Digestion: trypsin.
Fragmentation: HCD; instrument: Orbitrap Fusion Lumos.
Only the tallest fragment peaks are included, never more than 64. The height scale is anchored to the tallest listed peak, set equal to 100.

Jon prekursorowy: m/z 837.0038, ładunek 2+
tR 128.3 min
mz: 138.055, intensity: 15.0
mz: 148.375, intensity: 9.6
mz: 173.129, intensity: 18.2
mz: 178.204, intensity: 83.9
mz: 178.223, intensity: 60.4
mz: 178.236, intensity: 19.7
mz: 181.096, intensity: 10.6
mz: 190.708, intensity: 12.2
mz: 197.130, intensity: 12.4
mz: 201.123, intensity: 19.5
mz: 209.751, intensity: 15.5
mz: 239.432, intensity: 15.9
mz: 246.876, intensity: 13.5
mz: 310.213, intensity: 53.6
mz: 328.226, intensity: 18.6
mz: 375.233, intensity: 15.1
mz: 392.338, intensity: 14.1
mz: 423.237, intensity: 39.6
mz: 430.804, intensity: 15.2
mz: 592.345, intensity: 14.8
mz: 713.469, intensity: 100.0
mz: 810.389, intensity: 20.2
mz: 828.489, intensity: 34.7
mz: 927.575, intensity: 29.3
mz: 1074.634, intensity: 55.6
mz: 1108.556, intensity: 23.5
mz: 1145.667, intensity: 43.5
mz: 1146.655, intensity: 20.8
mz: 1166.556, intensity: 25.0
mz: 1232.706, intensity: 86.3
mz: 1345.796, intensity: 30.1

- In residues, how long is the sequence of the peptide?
  The peptide has 15 residues.

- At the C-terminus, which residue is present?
  The residue is arginine (R).

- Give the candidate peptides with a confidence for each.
  ITLLSAFVDPKITVR
P(correct): 0.99
Lower-ranked matches: none

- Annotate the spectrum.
  * 375.23 = y3+ +TVR
* 713.47 = y6+ +PKI
* 828.49 = y7+ +D
* 927.58 = y8+ +V
* 1074.63 = y9+ +F
* 1145.67 = y10+ +A
* 1232.71 = y11+ +S
* 1345.80 = y12+ +L
* 328.23 = b3+ +ITL
* 197.13 = b2-H2O+
* 310.21 = b3-H2O+
* 173.13 = internal LS-CO
* 201.12 = internal LS

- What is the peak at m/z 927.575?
  The ion observed at m/z 927.575 is y8+. It represents the last 8 residues (VDPKITVR), charge 1+.